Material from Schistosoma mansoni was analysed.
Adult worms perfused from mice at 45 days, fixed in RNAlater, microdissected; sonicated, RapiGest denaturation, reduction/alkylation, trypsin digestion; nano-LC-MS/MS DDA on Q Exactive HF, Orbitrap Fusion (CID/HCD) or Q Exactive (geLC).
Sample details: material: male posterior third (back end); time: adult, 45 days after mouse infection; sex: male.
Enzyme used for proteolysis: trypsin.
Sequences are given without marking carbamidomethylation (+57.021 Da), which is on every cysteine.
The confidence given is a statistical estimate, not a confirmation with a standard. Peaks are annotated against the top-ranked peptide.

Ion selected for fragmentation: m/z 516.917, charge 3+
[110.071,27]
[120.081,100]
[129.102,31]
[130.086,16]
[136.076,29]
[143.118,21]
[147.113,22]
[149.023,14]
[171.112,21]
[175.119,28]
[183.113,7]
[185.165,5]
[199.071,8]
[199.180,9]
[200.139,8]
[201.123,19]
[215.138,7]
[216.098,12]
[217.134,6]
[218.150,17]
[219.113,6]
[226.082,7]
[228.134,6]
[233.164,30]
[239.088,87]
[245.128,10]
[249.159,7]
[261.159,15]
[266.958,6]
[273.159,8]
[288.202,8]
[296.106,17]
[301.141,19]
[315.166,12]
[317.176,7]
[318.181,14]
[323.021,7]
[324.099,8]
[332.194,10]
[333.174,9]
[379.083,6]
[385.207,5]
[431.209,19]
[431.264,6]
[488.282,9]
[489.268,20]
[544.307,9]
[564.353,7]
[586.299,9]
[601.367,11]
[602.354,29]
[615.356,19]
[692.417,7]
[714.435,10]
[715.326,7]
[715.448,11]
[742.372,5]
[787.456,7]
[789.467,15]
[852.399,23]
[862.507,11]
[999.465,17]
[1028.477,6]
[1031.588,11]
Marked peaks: {"immonium H": 110.071, "immonium F": 120.081, "immonium Y": 136.076, "y1": 175.119, "y4": 586.299, "y6": 852.399, "y7": 999.465}
Candidates:
* ICYIFHETFYR - fairly high, 90%
PTMs: only the fixed ones
Chemical formula: C74H101N17O18S
Explained intensity: 24%
Bond coverage: 4 of 10
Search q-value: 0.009
From protein: dynamin GTPase (G4V9Q0)
Taxon: Schistosoma mansoni
Precursor neutral mass: 1547.729 Da